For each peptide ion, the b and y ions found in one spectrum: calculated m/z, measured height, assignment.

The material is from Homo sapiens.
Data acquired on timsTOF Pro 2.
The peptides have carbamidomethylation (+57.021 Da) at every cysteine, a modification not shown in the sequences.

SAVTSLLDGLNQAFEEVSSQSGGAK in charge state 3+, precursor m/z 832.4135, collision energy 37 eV
332.193,56.5 y4+
446.225,81.2 b5+
547.283,76.8 y6+
559.309,68.1 b6+
634.315,58.7 y7+
648.807,100.0 y13++
672.393,65.9 b7+
721.348,60.1 y8+
820.416,78.2 y9+
844.441,97.8 b9+
912.424,58.7 y18++
949.458,22.5 y10+
957.525,33.3 b10+
1078.501,47.8 y11+
1199.627,14.5 b12+
1225.570,72.5 y12+
1270.664,42.0 b13+
1424.665,19.6 y14+

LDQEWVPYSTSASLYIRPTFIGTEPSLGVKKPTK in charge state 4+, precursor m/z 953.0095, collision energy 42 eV
229.118,57.3 b2+
345.213,59.1 y3+
357.177,62.8 b3+
473.308,37.8 y4+
486.219,81.1 b4+
671.390,7.3 y13++
672.299,64.6 b5+
771.367,100.0 b6+
868.420,14.6 b7+
900.517,54.9 y17++
978.568,44.5 y18++
1054.662,26.8 y10+
1116.641,57.9 y20++
1173.183,52.4 y21++
1219.563,20.1 b10+
1234.628,58.5 b21++
1295.734,75.6 y24++

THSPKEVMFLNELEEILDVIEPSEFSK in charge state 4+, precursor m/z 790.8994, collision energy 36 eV
239.114,46.9 b2+
381.213,62.5 y3+
390.206,54.2 b7++
510.256,42.7 y4+
585.802,57.8 b10++
642.824,100.0 b11++
694.341,78.7 y6+
707.345,63.0 b12++
763.887,68.2 b13++
779.405,69.8 b7+
823.383,82.3 y7+
828.409,12.5 b14++
874.454,42.2 y15++
892.930,65.6 b15++
936.467,63.0 y8+
949.472,38.0 b16++
1035.536,42.2 y9+
1052.538,63.5 y18++
1057.514,31.2 b9+
1063.527,5.2 b18++
1113.062,57.8 b19++
1126.073,5.2 y19++
1150.563,49.0 y10+
1169.604,35.4 b20++
1170.598,31.2 b10+
1263.647,29.2 y11+
1413.683,11.5 b12+
1526.767,27.1 b13+

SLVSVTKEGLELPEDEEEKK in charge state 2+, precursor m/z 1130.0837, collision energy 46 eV
486.292,100.0 b5+
587.340,35.0 b6+
662.336,83.5 y5+
901.499,49.5 b9+
1003.458,49.5 y8+
1116.542,48.5 y9+
1143.626,87.4 b11+
1256.710,78.7 b12+
1358.669,47.6 y11+

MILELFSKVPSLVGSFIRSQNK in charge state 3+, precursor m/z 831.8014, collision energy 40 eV
245.132,25.1 b2+
261.156,22.2 y2+
358.216,30.7 b3+
373.219,14.9 y6++
446.754,27.8 y7++
476.246,17.1 y4+
481.773,18.5 b8++
487.258,100.0 b4+
490.270,30.5 y8++
518.780,17.6 y9++
531.307,15.4 b9++
568.315,59.5 y10++
579.833,21.7 b10++
600.343,59.8 b5+
623.349,15.6 b11++
624.857,11.7 y11++
632.347,39.0 y5+
668.373,24.2 y12++
679.891,13.4 b12++
716.899,38.1 y13++
729.425,19.7 b13++
745.432,52.1 y6+
747.411,45.8 b6+
757.936,15.6 b14++
766.433,37.1 y14++
801.452,12.0 b15++
830.481,43.0 y15++
834.443,10.0 b7+
873.997,29.5 y16++
874.986,29.2 b16++
892.500,12.4 y7+
947.531,52.1 y17++
962.538,12.4 b8+
979.532,29.5 y8+
1004.073,11.2 y18++
1009.579,14.9 b18++
1036.553,26.1 y9+
1053.095,22.5 b19++
1061.606,50.5 b9+
1068.594,29.0 y19++
1117.124,19.7 b20++
1125.136,93.2 y20++
1135.622,24.6 y10+
1158.659,10.2 b10+
1174.146,22.5 b21++
1181.678,17.5 y21++
1245.691,13.6 b11+
1248.706,6.8 y11+
1335.738,8.6 y12+
1358.775,13.7 b12+
1432.791,25.9 y13+
1457.844,8.5 b13+
1531.859,14.6 y14+

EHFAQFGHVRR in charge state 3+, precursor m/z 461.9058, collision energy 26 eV
267.109,62.1 b2+
331.220,21.3 y2+
386.222,53.3 y6++
414.177,25.0 b3+
450.252,22.8 y7++
485.770,48.9 y8++
559.304,100.0 y9++
567.347,43.4 y4+
627.834,50.0 y10++
771.437,20.6 y6+
899.496,22.8 y7+
970.533,3.3 y8+

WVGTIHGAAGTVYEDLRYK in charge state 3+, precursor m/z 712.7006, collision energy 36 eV
286.155,51.5 b2+
310.176,44.9 y2+
343.176,56.1 b3+
347.698,69.7 y5++
444.224,43.4 b4+
475.746,43.4 b10++
493.751,66.7 y7++
526.270,78.8 b11++
543.285,58.1 y8++
557.308,30.3 b5+
579.361,40.4 y4+
622.320,55.0 y10++
657.336,35.4 b13++
693.357,46.0 y12++
694.367,13.1 b6+
694.388,42.4 y5+
721.867,36.9 y13++
751.389,64.2 b7+
790.397,30.3 y14++
822.426,13.1 b8+
823.431,39.9 y6+
846.939,57.6 y15++
897.463,57.6 y16++
925.973,100.0 y17++
950.484,21.2 b10+
975.508,55.6 y18++
986.494,72.2 y7+
995.495,58.1 b18++
1051.532,19.2 b11+
1085.563,34.4 y8+
1150.600,14.1 b12+
1243.632,11.6 y10+
1313.664,19.7 b13+
1442.706,27.8 b14+
1442.727,27.3 y13+
1579.786,15.1 y14+

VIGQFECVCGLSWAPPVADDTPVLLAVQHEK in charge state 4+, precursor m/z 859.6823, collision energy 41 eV
398.240,26.6 b4+
412.735,47.9 y7++
413.214,26.9 y3+
541.273,9.3 y4+
567.338,44.5 y10++
640.341,29.7 y5+
711.378,30.3 y6+
768.407,33.4 y14++
824.462,37.6 y7+
834.381,10.7 b7+
866.467,41.0 y16++
914.994,100.0 y17++
933.450,11.4 b8+
937.547,26.6 y8+
950.512,31.4 y18++
1043.552,28.6 y19++
1087.068,3.8 y20++
1093.480,10.3 b9+
1133.668,23.8 y10+
1150.502,17.9 b10+
1234.715,32.1 y11+
1263.586,31.7 b11+
1607.734,3.8 b14+

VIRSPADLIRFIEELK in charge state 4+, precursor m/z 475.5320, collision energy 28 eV
260.197,61.6 y2+
369.261,37.6 b3+
389.239,85.6 y3+
456.293,47.2 b4+
524.313,100.0 y8++
634.877,96.0 b11++
638.369,95.2 y10++
739.410,60.0 b7+
778.435,67.2 y6+

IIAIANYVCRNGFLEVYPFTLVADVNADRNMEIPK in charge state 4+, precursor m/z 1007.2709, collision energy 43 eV
298.213,80.0 b3+
357.250,35.2 y3+
411.297,23.6 b4+
482.334,41.8 b5+
759.440,46.7 b7+
858.508,56.3 b8+
887.477,49.1 y7+
893.462,46.1 y16++
1002.504,70.3 y8+
1015.522,71.5 y18++
1018.539,100.0 b9+
1097.054,92.1 y19++
1146.588,73.9 y20++
1174.640,13.9 b10+
1211.110,27.9 y21++
1267.652,22.4 y22++
1286.652,69.1 y11+
1370.712,37.0 b24++